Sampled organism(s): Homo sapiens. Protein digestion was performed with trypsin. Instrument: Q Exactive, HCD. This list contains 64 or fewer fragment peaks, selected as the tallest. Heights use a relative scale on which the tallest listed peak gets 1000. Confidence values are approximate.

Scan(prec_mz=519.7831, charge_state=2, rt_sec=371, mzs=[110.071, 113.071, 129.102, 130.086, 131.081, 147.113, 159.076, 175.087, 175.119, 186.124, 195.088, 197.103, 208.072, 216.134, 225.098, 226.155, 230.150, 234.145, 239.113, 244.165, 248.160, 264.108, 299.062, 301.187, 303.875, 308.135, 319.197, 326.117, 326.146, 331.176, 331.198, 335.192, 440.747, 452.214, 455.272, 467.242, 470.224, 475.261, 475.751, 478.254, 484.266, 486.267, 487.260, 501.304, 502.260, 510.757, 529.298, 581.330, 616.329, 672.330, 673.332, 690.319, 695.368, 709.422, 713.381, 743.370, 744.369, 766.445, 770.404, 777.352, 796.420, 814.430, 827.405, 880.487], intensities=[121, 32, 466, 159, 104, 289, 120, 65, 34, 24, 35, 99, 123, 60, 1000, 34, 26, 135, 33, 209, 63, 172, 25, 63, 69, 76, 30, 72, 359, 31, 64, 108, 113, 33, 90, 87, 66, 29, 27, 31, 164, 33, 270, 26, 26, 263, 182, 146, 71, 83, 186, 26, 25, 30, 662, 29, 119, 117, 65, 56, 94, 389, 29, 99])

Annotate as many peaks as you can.
y1-H2O 129.102, y1 147.113, y9^2+ 484.266, y1-NH3 130.086, y5 581.330, y2 234.145, b2 159.076, y7 766.445, y8^2+ 440.747, y3 335.192, a2 131.081, y8 880.487, y2-H2O 216.134, y6 709.422, y9-H2O^2+ 475.261, y9-NH3^2+ 475.751

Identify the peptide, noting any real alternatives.
#1 ASNGKFVTSK	99%

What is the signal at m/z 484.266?
The peak at m/z 484.266 is assigned to y9^2+, which represents the last 9 residues (SNGKFVTSK), charge 2+.